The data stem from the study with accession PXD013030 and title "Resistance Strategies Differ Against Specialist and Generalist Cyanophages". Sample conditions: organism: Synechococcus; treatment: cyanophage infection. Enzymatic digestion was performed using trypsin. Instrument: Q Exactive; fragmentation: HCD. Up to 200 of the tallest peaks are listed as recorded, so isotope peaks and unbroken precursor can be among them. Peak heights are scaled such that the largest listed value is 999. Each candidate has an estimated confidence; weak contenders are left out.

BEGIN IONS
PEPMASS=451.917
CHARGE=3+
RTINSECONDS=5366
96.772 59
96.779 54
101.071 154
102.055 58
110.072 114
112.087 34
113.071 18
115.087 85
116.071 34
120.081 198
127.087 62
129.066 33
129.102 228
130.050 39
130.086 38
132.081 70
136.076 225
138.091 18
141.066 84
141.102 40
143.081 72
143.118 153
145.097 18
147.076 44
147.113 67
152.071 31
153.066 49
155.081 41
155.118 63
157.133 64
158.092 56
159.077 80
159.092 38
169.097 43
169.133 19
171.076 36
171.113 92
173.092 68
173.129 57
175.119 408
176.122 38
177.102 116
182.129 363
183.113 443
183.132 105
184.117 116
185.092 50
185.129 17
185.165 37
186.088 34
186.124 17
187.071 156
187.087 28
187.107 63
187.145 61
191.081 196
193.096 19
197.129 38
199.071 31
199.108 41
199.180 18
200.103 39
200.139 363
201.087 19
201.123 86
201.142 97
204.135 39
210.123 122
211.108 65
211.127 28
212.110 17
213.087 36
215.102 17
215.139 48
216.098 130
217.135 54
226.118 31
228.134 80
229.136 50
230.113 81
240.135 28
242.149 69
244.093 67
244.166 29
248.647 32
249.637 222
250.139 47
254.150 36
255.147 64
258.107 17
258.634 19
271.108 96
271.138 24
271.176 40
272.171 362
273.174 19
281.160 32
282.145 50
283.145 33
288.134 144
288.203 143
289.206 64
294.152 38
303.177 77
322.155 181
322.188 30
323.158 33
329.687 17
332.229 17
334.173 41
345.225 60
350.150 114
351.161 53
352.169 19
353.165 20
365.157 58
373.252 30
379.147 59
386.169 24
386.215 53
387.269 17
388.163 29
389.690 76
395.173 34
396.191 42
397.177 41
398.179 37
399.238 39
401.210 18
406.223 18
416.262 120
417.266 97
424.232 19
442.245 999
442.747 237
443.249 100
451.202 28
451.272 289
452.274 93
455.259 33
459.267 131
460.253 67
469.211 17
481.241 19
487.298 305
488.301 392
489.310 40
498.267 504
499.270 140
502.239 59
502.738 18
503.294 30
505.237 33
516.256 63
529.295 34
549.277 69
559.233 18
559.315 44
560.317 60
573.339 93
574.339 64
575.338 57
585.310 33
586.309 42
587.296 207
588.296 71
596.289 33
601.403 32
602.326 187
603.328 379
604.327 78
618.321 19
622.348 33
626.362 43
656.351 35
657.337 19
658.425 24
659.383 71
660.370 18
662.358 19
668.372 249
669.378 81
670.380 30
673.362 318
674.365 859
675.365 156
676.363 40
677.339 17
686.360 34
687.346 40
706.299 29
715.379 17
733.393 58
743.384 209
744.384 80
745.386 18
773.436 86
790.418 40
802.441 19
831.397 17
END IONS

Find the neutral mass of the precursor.
1352.729 Da, found by subtracting 1.00728 from the m/z and multiplying the difference by 3.

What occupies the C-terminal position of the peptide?
Arginine, i.e. R.

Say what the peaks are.
y1 +R = 175.12 | y2 +P = 272.17 | y3 +E = 401.21 | y4 +P = 498.27 | y4++ = 249.64 | y6 +GL = 668.37 | b2 +KA = 200.14 | b5 +VGC[Carbamidomethyl] = 516.26 | b5++ = 258.63 | b6 +A = 587.30 | b6++ = 294.15 | b7 +V = 686.36 | b8 +G = 743.38 | y1-NH3 = 158.09 | y2-NH3 = 255.15 | y4-NH3 = 481.24 | b2-H2O = 182.13 | b2-NH3 = 183.11 | b3-H2O++ = 141.10 | int AVG = 228.13 | int AVGC[Carbamidomethyl] = 388.16 | E immonium = 102.06 | R-NH3 immonium = 112.09 | y1 M+1 = 176.12 | b2-H2O M+1 = 183.13 | b2-NH3 M+1 = 184.12 | b2 M+1 = 201.14 | y4++ M+1 = 250.14 | y2 M+1 = 273.17 | y4 M+1 = 499.27 | b6 M+1 = 588.30 | y6 M+1 = 669.38 | y6 M+2 = 670.38 | b8 M+1 = 744.38 | b8 M+2 = 745.39

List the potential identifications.
KAVGC[Carbamidomethyl]AVGLPEPR (99%)

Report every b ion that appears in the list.
b2, b5, b6, b7 and b8.